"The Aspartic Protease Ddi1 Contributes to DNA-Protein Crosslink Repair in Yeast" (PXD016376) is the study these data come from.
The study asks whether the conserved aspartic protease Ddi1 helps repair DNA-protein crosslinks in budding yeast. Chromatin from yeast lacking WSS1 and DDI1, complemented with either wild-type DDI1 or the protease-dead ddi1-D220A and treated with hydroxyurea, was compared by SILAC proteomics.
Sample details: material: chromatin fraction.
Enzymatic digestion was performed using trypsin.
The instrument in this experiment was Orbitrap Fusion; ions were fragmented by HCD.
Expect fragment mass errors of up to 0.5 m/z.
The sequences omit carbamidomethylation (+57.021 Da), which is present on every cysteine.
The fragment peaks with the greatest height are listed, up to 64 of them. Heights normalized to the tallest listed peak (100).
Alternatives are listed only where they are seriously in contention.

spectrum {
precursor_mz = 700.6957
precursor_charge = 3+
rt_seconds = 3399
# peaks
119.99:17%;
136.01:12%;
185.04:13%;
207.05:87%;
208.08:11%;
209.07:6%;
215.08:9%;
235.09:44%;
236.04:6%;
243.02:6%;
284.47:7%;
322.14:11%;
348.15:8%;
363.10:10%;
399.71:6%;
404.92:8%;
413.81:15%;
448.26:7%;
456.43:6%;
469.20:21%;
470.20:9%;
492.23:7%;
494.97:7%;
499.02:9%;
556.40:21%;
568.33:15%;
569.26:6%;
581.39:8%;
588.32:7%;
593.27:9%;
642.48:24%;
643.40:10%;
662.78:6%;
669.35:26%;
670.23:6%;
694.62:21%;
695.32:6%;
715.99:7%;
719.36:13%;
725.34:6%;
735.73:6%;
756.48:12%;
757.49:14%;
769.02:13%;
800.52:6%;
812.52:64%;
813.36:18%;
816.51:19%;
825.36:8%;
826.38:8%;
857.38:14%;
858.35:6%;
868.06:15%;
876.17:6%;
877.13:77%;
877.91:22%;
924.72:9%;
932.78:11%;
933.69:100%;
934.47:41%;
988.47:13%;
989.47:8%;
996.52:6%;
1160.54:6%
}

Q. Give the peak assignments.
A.
y3+: 363.10
y4+: 492.23
y5+: 593.27
y6+: 756.48
y7+: 857.38
y11++: 662.78
y12++: 719.36
y13++: 769.02
y14++: 812.52
y15++: 877.13
y16++: 933.69
b2+: 235.09
b3+: 348.15
y15-H2O++: 868.06
a2+: 207.05
imm F: 119.99
imm Y: 136.01
y7+ M+1: 858.35

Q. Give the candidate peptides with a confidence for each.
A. SFLESVIR(+10.01)DSVTYTEHAK(+8.01) (0.99)

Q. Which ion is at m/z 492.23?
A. The peak at m/z 492.23 is assigned to y4+, which represents the last 4 residues (EHAK), charge 1+.

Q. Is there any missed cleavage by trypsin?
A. None.

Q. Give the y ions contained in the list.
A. y3, y4, y5, y6, y7, y11, y12, y13, y14, y15 and y16.